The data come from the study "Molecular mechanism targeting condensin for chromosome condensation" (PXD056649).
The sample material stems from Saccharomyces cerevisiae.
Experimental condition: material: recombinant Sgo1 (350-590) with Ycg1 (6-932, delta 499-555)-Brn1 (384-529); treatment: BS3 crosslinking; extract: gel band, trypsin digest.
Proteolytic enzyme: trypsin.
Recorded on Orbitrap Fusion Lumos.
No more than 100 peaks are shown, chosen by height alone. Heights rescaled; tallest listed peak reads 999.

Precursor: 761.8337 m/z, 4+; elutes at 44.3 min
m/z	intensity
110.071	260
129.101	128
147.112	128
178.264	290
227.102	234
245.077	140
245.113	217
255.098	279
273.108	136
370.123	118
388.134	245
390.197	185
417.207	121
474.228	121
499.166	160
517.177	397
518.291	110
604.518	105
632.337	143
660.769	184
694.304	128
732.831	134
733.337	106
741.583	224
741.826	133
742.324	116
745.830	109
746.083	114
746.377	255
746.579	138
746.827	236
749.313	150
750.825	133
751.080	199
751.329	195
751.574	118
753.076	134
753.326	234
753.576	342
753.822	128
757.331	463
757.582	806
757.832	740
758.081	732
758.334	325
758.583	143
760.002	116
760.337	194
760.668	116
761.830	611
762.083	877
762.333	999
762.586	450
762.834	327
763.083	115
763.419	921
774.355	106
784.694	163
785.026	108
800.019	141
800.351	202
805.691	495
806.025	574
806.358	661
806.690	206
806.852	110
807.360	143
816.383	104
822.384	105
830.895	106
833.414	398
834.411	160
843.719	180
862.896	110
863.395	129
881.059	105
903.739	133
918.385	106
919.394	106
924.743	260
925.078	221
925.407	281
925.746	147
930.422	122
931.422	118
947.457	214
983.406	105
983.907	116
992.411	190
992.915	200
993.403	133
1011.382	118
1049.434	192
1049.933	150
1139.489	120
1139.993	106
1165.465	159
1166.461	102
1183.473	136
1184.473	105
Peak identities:
| m/z | ion |
|---|---|
| 147.112 | y1 |
| 390.197 | y3 |
| 518.291 | y4 |
| 632.337 | y5 |
| 746.377 | y6 |
| 833.414 | y7 |
| 417.207 | y7²⁺ |
| 947.457 | y8 |
| 474.228 | y8²⁺ |
| 732.831 | y13²⁺ |
| 862.896 | y15²⁺ |
| 1139.489 | y20²⁺ |
| 760.002 | y20³⁺ |
| 805.691 | y21³⁺ |
| 924.743 | y24³⁺ |
| 273.108 | b2 |
| 388.134 | b3 |
| 517.177 | b4 |
| 1011.382 | b8 |
| 1183.473 | b10 |
| 660.769 | b11²⁺ |
| 992.411 | b17²⁺ |
| 1049.434 | b18²⁺ |
| 129.101 | y1-H2O |
| 816.383 | y7-NH3 |
| 930.422 | y8-NH3 |
| 830.895 | y15-CH4SO²⁺ |
| 255.098 | b2-H2O |
| 370.123 | b3-H2O |
| 499.166 | b4-H2O |
| 749.313 | b6-H2O |
| 1165.465 | b10-H2O |
| 983.406 | b17-H2O²⁺ |
| 245.113 | a2 |
| 745.830 | parent-CH4SO⁴⁺ |
| 757.331 | parent-H2O⁴⁺ |
| 757.582 | parent-NH3⁴⁺ |
| 761.830 | parent⁴⁺ |
| 245.077 | internal-ED |
| 110.071 | imm H |
| 733.337 | y13²⁺+i |
| 746.083 | parent-CH4SO⁴⁺+i |
| 757.832 | parent-NH3⁴⁺+i |
| 758.081 | parent-NH3⁴⁺+2i |
| 758.334 | parent-NH3⁴⁺+3i |
| 760.337 | y20³⁺+i |
| 760.668 | y20³⁺+2i |
| 762.083 | parent⁴⁺+i |
| 762.333 | parent⁴⁺+2i |
| 762.586 | parent⁴⁺+3i |
| 806.025 | y21³⁺+i |
| 806.358 | y21³⁺+2i |
| 806.690 | y21³⁺+3i |
| 834.411 | y7+i |
| 863.395 | y15²⁺+i |
| 925.078 | y24³⁺+i |
| 925.407 | y24³⁺+2i |
| 925.746 | y24³⁺+3i |
| 931.422 | y8-NH3+i |
| 983.907 | b17-H2O²⁺+i |
| 992.915 | b17²⁺+i |
| 1049.933 | b18²⁺+i |
| 1139.993 | y20²⁺+i |
| 1166.461 | b10-H2O+i |
| 1184.473 | b10+i |
Match: (ac)-TEDEIHEDTAHLM(ox)TTSNNNSNNKNEK, 90%
Explained intensity: 72% | Bonds covered: 17 of 25 | Source protein: Shugoshin (SGO1, Q08490) | Organism: Saccharomyces cerevisiae | Order not shown by the fragments: T1-E2, E7-D8, T9-A10, L12-M13, T14-N17, N24-E25